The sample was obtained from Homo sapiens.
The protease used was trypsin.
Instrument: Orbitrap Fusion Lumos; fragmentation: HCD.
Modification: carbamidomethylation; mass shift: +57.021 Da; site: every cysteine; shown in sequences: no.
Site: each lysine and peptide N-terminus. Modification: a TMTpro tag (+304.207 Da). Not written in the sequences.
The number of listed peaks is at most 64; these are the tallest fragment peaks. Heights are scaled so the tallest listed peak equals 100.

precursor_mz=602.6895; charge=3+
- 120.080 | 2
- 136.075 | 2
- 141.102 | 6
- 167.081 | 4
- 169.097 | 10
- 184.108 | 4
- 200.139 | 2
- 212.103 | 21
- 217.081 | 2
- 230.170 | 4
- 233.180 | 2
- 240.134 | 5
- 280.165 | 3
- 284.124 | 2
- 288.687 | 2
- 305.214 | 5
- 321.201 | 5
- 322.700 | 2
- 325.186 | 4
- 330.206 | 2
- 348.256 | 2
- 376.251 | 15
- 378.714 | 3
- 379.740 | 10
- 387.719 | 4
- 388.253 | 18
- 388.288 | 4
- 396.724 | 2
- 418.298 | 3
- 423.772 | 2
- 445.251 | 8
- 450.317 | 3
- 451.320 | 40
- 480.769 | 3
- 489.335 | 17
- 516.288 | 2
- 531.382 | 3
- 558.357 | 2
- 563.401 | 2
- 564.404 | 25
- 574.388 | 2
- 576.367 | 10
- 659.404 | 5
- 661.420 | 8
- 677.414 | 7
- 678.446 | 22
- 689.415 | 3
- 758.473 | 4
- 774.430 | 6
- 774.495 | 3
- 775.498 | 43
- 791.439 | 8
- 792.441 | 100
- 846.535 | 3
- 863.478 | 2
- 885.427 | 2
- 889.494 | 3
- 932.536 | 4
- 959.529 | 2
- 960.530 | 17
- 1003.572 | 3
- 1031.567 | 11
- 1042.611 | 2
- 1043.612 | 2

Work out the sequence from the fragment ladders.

Converting the precursor at m/z 602.6895 (3+) to neutral mass gives 1805.047 Da.

y ladder (C-terminus first), start = water + proton (19.018):
y1 451.320: +432.302 = K(+304.21)
y2 564.404: +113.084 = L/I
y3 678.446: +114.042 = N
y4 775.498: +97.052 = P
y5 846.535: +71.037 = A
The gap from the last y ion to the whole peptide (MH+) is 959.52, which corresponds to a gap, not read here

b series, read from the N-terminus, starting from a proton (1.007):
b1 376.251: +375.244 = A with the terminal +304.21
b2 489.335: +113.084 = L/I
b3 576.367: +87.032 = S
b4 677.414: +101.047 = T
b5 792.441: +115.027 = D
b6 889.494: +97.053 = P
b7 960.530: +71.036 = A
b8 1031.567: +71.037 = A

Peptide: ALSTDPAAPNLK | calculated mass: 1805.054 Da. These steps cannot tell L from I.

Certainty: confident, 99%
Fragment matches: [(792.441, "b5"), (775.498, "y4"), (451.320, "y1"), (564.404, "y2"), (678.446, "y3"), (212.103, "int. PN"), (388.253, "y4++"), (960.530, "b7"), (489.335, "b2"), (376.251, "b1"), (1031.567, "b8"), (576.367, "b3"), (379.740, "y4-NH3++"), (169.097, "int. PA"), (661.420, "y3-NH3"), (677.414, "b4"), (141.102, "int. PA-CO"), (774.430, "b5-H2O"), (305.214, "whole tag"), (659.404, "b4-H2O"), (240.134, "int. PAA"), (932.536, "a7"), (325.186, "int. PNL"), (184.108, "int. PN-CO"), (758.473, "y4-NH3"), (1003.572, "a8"), (889.494, "b6"), (846.535, "y5"), (558.357, "b3-H2O"), (348.256, "a1"), (217.081, "int. TD"), (423.772, "y5++"), (284.124, "int. DPA")]